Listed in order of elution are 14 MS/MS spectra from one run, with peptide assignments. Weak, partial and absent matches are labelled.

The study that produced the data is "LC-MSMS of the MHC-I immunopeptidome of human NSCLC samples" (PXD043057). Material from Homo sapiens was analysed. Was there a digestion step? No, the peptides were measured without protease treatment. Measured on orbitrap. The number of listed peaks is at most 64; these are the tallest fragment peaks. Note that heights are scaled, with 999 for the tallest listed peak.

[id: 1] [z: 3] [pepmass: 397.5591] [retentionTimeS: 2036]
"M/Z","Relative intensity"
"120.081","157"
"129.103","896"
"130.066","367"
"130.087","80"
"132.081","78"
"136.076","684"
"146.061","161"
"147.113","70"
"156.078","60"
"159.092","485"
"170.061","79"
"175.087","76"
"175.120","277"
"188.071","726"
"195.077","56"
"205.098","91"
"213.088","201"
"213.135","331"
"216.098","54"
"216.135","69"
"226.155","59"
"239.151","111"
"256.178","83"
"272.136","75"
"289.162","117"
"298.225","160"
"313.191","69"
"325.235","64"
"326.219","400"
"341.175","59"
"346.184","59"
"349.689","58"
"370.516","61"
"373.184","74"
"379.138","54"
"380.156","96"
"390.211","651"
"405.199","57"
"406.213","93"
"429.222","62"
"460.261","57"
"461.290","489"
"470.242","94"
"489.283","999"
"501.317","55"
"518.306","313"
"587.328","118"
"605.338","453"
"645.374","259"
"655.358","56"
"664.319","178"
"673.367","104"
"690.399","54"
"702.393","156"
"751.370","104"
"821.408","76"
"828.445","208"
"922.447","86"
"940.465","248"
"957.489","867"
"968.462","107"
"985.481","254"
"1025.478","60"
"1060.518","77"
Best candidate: unassigned

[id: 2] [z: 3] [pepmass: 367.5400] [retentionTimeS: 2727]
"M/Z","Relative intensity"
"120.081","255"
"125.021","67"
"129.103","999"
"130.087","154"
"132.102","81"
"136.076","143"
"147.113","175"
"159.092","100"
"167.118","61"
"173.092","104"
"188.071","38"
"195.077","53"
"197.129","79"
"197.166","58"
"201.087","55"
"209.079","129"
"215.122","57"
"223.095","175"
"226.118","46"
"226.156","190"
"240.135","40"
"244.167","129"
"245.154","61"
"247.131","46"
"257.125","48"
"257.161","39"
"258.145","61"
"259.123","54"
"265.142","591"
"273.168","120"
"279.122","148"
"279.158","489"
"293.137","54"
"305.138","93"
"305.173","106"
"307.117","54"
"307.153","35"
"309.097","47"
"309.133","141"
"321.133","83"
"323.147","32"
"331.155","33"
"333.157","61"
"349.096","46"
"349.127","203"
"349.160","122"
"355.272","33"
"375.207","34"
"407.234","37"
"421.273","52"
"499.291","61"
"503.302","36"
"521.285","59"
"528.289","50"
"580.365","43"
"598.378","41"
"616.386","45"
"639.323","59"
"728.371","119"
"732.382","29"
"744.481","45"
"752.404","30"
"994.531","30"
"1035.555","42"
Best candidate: none found
Several fragments fit a peptide of similar m/z: KMPKIKMPK, 3+, precursor 367.56. Ions: y1 147.113, y2 244.167, y3 375.207, y4 503.302, b5 598.378, y5 616.386, y6 744.481

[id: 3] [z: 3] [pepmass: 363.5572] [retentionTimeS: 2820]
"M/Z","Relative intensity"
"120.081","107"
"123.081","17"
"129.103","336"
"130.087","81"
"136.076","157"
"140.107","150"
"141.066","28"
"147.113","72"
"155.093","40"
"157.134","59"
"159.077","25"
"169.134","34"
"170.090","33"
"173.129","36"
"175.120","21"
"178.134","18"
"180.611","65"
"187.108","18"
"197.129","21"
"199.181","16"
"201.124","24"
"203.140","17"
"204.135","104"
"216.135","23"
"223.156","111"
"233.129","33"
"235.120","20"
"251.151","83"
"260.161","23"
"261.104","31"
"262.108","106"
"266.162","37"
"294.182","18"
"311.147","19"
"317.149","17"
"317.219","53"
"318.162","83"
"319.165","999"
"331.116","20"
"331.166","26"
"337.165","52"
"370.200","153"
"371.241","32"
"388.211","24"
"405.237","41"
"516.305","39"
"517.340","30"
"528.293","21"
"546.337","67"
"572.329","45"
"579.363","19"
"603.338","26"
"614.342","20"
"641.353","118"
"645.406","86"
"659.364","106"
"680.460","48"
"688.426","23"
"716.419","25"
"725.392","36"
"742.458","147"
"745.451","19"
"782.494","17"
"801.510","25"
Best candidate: LHHIASLIGK (almost certain, 99%)
Mods: none
Interpreted peaks:
mz,ion
147.113,y1 +K
204.135,y2 +G
317.219,y3 +I
517.340,y5 +SL
251.151,b2 +LH
388.211,b3 +H
572.329,b5 +IA
659.364,b6 +S
129.103,y1-H2O
130.087,y1-NH3
187.108,y2-NH3
370.200,b3-H2O
641.353,b6-H2O
223.156,a2

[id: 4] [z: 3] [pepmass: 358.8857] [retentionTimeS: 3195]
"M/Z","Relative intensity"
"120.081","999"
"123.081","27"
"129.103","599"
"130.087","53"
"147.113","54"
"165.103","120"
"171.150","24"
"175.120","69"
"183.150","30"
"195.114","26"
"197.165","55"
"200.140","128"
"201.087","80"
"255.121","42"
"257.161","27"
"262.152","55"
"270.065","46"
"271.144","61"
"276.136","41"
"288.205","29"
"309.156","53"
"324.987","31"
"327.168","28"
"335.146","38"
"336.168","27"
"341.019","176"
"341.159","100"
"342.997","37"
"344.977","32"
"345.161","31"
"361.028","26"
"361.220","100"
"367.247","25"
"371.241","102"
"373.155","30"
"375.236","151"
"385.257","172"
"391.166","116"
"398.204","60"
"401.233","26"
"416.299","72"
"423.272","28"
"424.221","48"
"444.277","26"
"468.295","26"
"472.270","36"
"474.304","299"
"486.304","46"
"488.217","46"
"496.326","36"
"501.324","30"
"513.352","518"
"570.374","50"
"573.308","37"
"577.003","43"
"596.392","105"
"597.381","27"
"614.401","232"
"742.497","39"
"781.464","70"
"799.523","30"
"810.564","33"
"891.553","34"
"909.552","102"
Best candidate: FQGKTPLRK (almost certain, 98%)
Mods: none
Interpreted peaks:
mz,ion
147.113,y1 +K
416.299,y3 +LR
513.352,y4 +P
614.401,y5 +T
742.497,y6 +K
799.523,y7 +G
276.136,b2 +FQ
129.103,y1-H2O
130.087,y1-NH3
200.140,y3-NH3^2
496.326,y4-NH3
596.392,y5-H2O
597.381,y5-NH3
367.247,internal PLR
468.295,internal TPLR
120.081,imm(F)

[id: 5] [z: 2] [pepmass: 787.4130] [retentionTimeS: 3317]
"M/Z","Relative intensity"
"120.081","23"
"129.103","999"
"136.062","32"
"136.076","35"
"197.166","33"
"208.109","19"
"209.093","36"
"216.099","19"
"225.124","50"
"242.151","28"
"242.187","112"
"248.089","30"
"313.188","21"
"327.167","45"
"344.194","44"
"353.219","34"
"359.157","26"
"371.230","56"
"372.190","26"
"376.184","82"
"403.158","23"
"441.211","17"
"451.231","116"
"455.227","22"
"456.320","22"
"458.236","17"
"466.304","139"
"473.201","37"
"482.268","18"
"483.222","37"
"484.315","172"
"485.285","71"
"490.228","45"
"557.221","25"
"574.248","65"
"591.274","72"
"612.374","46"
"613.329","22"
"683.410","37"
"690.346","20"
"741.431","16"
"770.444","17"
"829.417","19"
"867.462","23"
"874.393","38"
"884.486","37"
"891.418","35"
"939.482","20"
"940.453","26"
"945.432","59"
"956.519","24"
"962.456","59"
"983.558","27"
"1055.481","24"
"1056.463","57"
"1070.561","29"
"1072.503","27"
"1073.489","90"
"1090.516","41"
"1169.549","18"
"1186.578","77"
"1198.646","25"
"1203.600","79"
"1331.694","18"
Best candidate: [+42.0106]-SLKLQASNVTNKND (almost certain, 99%)
Mods: acetylation on the N-terminus
Interpreted peaks:
mz,ion
248.089,y2 +ND
376.184,y3 +K
490.228,y4 +N
591.274,y5 +T
690.346,y6 +V
891.418,y8 +SN
962.456,y9 +A
1090.516,y10 +Q
1203.600,y11 +L
1331.694,y12 +K
371.230,b3 +[+42.0106]-SLK
484.315,b4 +L
612.374,b5 +Q
683.410,b6 +A
770.444,b7 +S
884.486,b8 +N
983.558,b9 +V
1198.646,b11 +TN
359.157,y3-NH3
473.201,y4-NH3
574.248,y5-NH3
874.393,y8-NH3
945.432,y9-NH3
1072.503,y10-H2O
1073.489,y10-NH3
1186.578,y11-NH3
225.124,b2-H2O
353.219,b3-H2O
466.304,b4-H2O
867.462,b8-NH3
456.320,a4
216.099,internal TN
242.151,internal LQ
242.187,internal LK
313.188,internal LQA
344.194,internal TNK
372.190,internal ASNV
458.236,internal TNKN

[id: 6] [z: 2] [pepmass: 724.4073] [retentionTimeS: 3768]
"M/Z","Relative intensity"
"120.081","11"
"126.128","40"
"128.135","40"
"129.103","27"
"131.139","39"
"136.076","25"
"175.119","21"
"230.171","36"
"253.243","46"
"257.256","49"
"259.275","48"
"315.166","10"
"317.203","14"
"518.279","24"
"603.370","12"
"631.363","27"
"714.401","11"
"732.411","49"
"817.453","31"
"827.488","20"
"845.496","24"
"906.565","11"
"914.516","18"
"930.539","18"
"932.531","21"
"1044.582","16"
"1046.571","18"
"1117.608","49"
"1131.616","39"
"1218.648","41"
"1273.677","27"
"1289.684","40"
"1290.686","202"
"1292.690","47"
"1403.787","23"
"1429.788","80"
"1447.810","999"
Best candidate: not identified

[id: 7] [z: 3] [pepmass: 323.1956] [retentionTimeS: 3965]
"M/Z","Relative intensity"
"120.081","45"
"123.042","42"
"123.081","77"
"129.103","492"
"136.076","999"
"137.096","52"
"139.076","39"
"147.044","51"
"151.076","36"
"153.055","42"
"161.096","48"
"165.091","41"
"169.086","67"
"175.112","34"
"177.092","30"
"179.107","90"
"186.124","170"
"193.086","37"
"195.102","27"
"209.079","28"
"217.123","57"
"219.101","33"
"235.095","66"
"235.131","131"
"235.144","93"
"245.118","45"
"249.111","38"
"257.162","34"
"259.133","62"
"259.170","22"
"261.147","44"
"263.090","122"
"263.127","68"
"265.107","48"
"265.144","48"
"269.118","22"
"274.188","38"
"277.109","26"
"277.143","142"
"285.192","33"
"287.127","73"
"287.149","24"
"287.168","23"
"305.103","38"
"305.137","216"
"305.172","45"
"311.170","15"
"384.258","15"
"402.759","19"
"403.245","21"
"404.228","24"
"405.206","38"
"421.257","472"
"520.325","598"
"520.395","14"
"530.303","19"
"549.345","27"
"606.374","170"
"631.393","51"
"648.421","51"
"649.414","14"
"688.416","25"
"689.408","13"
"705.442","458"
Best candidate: YVGKVFRV (almost certain, 99%)
Mods: none
Interpreted peaks:
mz,ion
274.188,y2 +RV
421.257,y3 +F
520.325,y4 +V
648.421,y5 +K
705.442,y6 +G
402.759,y7^2 +V
257.162,y2-NH3
403.245,y3-H2O
404.228,y3-NH3
631.393,y5-NH3
688.416,y6-NH3
530.303,b5-NH3
235.144,a2
186.124,internal GK
285.192,internal VGK
120.081,imm(F)
136.076,imm(Y)

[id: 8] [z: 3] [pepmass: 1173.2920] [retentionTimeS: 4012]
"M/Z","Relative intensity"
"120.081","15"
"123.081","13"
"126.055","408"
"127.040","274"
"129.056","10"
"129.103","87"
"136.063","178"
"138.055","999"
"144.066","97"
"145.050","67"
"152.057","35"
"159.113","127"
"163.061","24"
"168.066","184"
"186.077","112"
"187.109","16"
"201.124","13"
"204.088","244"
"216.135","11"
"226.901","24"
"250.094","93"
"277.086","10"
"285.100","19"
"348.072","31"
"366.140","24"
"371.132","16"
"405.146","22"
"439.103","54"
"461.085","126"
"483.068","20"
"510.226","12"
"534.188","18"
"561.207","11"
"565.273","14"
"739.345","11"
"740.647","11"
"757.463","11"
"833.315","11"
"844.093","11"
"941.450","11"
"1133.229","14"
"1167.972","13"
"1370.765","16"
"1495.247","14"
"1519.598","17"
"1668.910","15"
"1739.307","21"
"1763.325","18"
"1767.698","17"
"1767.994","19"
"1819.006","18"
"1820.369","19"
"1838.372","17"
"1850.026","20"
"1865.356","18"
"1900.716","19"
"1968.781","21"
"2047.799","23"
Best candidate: no confident match

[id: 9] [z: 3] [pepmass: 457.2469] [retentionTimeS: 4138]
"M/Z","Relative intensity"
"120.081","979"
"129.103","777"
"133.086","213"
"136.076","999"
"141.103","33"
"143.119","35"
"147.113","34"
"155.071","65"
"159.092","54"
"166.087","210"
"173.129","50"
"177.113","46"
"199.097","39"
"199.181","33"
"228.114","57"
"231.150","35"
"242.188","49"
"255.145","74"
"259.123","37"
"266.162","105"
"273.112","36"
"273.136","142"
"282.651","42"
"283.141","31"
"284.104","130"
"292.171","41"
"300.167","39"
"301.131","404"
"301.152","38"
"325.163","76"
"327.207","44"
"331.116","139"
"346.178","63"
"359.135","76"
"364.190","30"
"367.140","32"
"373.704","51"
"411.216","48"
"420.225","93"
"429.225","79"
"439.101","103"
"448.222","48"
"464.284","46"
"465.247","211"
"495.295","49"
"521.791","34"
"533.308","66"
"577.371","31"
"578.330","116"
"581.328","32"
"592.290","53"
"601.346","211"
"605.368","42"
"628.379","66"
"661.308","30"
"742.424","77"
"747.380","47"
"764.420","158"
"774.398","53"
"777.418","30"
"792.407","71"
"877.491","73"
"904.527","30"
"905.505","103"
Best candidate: YHKYSLIKGNF (almost certain, 98%)
Mods: none
Interpreted peaks:
mz,ion
166.087,y1 +F
465.247,y4 +KGN
578.330,y5 +I
301.131,b2 +YH
429.225,b3 +K
592.290,b4 +Y
792.407,b6 +SL
448.222,y4-NH3
411.216,b3-H2O
661.308,b5-H2O
774.398,b6-H2O
273.136,a2
242.188,internal IK
266.162,internal HK
300.167,internal KGN
346.178,internal YSL-H2O
364.190,internal YSL
120.081,imm(F)
136.076,imm(Y)

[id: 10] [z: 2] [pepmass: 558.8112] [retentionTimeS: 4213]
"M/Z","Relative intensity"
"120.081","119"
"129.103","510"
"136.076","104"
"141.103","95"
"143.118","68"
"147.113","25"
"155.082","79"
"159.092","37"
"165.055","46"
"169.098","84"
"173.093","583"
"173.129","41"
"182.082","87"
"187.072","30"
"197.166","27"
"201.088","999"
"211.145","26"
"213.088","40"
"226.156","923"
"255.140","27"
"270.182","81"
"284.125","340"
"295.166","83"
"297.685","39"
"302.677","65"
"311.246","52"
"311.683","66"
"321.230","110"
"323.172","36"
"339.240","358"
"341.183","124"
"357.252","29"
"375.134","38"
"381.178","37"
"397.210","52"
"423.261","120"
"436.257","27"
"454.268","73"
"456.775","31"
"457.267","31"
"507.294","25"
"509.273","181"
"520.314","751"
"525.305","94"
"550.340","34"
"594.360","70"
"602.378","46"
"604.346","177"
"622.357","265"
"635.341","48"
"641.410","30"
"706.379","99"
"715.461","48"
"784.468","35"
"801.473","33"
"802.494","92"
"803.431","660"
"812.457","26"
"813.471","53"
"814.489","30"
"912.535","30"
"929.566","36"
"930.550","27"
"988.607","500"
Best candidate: ADQSLIRKW (about even, 60%); ATPPQPALPPQ (less likely, 20%)
Interpreted peaks (first sequence):
mz,ion
602.378,y4
715.461,y5 +L
802.494,y6 +S
930.550,y7 +Q
187.072,b2 +AD
912.535,b8
457.267,y7-NH3^2
159.092,imm(W)
Probable co-eluting peptide: AEIPADPKLY, 2+, precursor 558.80. Ions: y1 182.082, b2 201.088, y2 295.166, y3 423.261, y4 520.314, y5 635.341, y6 706.379, y7 803.431

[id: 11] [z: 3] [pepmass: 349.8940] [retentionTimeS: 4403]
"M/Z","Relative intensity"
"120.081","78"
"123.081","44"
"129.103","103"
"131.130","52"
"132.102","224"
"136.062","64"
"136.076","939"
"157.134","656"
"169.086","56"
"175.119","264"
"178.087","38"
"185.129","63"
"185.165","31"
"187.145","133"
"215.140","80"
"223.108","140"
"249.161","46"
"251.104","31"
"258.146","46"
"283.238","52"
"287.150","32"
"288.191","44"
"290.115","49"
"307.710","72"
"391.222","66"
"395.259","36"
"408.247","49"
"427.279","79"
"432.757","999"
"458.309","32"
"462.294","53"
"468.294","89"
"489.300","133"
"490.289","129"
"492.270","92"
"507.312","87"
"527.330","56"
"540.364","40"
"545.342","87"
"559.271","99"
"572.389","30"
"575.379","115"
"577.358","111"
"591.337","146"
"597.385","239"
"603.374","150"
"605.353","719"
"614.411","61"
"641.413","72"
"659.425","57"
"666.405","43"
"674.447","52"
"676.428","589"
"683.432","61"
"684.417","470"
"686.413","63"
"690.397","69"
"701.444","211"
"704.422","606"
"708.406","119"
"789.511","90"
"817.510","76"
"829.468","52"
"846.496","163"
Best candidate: ITPRHVIVL (highly likely, 90%)
Mods: none
Interpreted peaks:
mz,ion
132.102,y1 +L
215.140,b2 +IT
468.294,b4 +PR
605.353,b5 +H
704.422,b6 +V
817.510,b7 +I
686.413,b6-H2O
187.145,a2
577.358,a5
676.428,a6
789.511,a7
391.222,internal PRH
490.289,internal PRHV
492.270,internal TPRH
603.374,internal PRHVI

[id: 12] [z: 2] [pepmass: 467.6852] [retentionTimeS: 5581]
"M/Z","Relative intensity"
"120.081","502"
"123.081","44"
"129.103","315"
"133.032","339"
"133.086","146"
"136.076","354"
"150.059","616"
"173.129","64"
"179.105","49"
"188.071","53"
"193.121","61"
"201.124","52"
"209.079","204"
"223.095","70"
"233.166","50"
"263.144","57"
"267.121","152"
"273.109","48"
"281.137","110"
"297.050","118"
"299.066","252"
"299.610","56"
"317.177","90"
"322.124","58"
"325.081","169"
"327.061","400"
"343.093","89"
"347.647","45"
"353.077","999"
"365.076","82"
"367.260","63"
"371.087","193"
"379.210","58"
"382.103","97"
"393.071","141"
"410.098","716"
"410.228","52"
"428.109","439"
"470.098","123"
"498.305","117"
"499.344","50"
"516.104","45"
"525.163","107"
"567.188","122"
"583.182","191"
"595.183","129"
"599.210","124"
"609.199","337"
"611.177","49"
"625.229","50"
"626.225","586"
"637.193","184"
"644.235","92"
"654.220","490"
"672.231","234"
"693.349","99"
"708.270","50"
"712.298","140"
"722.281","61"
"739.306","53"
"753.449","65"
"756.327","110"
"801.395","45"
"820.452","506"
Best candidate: unassigned

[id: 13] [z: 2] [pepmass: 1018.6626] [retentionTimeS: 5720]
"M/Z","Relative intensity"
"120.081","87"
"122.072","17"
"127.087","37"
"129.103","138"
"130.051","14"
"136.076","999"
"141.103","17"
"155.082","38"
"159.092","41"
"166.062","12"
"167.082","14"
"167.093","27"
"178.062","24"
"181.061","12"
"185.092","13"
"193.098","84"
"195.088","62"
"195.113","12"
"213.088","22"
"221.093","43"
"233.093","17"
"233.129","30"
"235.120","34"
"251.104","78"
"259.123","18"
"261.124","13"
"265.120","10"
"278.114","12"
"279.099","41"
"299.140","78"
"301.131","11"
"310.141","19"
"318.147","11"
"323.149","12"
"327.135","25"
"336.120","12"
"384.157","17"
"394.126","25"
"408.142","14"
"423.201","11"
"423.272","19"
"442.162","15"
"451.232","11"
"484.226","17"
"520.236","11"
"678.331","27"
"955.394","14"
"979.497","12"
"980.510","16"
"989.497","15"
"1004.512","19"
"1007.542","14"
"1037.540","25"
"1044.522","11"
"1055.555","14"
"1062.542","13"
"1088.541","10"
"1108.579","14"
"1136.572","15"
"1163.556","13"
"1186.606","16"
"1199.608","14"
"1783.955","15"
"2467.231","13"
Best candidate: no peptide assigned

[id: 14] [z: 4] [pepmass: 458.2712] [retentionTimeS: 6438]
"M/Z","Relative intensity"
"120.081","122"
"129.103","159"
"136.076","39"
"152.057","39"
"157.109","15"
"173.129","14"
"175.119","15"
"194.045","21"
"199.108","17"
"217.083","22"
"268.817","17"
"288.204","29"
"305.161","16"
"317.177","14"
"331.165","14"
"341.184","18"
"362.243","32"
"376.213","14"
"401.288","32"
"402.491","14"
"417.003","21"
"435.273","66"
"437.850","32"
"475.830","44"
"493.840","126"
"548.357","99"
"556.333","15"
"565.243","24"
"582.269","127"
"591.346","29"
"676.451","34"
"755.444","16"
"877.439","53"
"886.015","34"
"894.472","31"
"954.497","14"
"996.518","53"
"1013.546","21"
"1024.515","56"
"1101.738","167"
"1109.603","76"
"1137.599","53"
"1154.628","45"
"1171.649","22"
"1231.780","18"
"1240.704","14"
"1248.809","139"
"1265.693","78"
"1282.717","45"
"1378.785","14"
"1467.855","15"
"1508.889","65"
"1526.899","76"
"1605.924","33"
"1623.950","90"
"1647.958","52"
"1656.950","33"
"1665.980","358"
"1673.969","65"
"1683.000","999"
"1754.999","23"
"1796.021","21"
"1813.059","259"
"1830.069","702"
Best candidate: unknown